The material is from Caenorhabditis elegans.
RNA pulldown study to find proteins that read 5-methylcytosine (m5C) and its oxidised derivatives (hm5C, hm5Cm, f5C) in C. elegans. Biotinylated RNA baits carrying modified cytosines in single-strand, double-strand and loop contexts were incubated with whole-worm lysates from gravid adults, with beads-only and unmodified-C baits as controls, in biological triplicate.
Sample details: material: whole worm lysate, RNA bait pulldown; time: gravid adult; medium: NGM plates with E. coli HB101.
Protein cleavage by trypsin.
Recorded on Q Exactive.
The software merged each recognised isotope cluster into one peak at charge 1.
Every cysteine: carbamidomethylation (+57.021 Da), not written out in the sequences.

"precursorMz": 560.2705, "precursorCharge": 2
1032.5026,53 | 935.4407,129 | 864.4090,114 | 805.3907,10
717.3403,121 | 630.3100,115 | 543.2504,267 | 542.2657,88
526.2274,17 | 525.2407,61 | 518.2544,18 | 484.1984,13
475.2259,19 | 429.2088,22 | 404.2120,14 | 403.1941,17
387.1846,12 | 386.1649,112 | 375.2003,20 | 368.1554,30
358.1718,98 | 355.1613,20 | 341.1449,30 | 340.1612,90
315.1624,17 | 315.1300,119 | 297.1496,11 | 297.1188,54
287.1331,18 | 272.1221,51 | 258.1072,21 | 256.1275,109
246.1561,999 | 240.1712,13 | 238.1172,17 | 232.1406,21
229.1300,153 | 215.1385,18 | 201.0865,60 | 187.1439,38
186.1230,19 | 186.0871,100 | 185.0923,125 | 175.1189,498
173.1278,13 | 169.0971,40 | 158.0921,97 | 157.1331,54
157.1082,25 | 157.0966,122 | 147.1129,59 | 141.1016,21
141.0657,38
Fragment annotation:
  147.1129 y1 +K
  404.2120 y3 +QE
  630.3100 y5 +PE
  717.3403 y6 +S
  864.4090 y7 +F
  935.4407 y8 +A
  1032.5026 y9 +P
  185.0923 b2 +SP
  256.1275 b3 +A
  403.1941 b4 +F
  387.1846 y3-17
  238.1172 b3-18
  157.0966 a2
  375.2003 a4
  355.1613 internal PEQ
First choice: SPAFSPEQEK
Posterior probability: 99%
Other contenders: none found
PTMs: none; Chemical formula: C49H74N12O18; Theoretical neutral mass: 1118.5244 Da; Error: +1.8 ppm; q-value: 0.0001; Protein: LIN-24 (Twenty-four) Like (lntl-1, H2KYP1); Precursor neutral mass: 1118.526 Da; Residues whose order the peaks leave open: P6-E7, Q8-E9